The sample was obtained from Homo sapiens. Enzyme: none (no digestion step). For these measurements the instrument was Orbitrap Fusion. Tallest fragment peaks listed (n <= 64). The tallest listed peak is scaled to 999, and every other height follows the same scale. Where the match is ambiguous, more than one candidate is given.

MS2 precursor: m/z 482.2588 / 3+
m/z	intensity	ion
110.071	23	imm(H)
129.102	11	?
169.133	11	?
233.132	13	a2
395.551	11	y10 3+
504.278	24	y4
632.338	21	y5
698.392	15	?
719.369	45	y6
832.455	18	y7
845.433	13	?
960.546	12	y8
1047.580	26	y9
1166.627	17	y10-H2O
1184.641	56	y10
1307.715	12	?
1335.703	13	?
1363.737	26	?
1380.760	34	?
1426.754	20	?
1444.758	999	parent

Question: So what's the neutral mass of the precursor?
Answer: Neutral mass = 3 × (m/z − 1.00728) = 1443.755 Da.

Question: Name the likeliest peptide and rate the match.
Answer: M(ox)LHSKLSQLRES
Confidence in the match: 99%
Also possible: nothing close